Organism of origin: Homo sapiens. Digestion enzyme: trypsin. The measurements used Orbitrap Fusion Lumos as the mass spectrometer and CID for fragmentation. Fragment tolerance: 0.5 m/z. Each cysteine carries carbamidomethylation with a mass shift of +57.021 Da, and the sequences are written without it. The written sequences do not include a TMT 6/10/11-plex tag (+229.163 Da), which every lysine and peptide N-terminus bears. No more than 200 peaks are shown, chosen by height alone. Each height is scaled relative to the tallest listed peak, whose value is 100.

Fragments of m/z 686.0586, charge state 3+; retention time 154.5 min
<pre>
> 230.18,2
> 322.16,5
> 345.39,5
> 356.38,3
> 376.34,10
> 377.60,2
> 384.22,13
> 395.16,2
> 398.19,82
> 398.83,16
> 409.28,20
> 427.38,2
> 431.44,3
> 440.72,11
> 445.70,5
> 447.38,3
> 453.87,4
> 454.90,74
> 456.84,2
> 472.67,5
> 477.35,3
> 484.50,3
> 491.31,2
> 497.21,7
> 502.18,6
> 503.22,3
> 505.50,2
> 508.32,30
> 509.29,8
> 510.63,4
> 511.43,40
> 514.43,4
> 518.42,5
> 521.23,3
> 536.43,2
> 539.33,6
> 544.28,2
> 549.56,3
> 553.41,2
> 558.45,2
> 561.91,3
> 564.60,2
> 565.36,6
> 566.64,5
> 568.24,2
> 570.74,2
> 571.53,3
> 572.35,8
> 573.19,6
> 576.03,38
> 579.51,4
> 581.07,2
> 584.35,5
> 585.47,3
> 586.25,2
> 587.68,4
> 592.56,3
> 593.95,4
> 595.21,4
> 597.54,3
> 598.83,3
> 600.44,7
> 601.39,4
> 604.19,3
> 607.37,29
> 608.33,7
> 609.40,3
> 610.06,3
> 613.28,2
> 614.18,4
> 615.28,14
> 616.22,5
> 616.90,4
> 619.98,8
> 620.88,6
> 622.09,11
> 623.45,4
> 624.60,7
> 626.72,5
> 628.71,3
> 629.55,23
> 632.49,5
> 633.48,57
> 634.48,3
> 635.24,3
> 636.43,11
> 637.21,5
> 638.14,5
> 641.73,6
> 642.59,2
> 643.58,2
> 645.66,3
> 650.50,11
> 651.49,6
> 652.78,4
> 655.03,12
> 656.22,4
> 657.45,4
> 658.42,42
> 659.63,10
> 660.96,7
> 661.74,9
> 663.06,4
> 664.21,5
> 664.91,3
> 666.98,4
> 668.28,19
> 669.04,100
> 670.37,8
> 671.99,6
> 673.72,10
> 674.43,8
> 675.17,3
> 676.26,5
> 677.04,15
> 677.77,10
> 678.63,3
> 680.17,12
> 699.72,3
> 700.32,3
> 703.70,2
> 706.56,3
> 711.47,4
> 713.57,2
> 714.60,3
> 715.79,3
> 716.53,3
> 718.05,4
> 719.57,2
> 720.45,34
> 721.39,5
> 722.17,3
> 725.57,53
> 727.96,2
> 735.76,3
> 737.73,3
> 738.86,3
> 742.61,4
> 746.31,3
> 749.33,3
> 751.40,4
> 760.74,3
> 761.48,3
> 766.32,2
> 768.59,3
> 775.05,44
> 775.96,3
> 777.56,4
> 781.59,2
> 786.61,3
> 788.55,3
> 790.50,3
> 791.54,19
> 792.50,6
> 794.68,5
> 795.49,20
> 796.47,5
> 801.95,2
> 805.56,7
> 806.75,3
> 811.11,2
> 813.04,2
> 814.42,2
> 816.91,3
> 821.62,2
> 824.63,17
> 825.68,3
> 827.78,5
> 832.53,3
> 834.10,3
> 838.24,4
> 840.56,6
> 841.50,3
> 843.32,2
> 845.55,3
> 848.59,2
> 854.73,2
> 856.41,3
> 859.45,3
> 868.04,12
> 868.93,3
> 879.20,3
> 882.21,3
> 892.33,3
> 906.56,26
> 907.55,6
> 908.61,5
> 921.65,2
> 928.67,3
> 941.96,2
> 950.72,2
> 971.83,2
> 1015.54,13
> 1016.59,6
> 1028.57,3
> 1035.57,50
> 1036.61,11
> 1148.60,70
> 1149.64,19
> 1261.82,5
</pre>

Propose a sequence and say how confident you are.
VTLDHIIEDALVVSFR, 0.99

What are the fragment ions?
322.16 y2+; 409.28 y3+; 508.32 y4+; 607.37 y5+; 720.45 y6+; 791.54 y7+; 906.56 y8+; 1035.57 y9+; 1148.60 y10+; 1261.82 y11+; 658.42 b4+; 795.49 b5+; 398.19 b5++; 454.90 b6++; 511.43 b7++; 576.03 b8++; 633.48 b9++; 669.04 b10++; 725.57 b11++; 775.05 b12++; 824.63 b13++; 868.04 b14++; 680.17 precursor-H2O+++; 509.29 y4+ isotope; 608.33 y5+ isotope; 721.39 y6+ isotope; 792.50 y7+ isotope; 796.47 b5+ isotope; 907.55 y8+ isotope; 1036.61 y9+ isotope; 1149.64 y10+ isotope

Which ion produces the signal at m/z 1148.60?
At m/z 1148.60 the ion is y10+, which denotes the last 10 residues (IEDALVVSFR), charge 1+.

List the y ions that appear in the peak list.
y2, y3, y4, y5, y6, y7, y8, y9, y10 and y11.

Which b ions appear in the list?
b4, b5, b6, b7, b8, b9, b10, b11, b12, b13 and b14.

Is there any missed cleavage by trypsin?
Zero missed sites.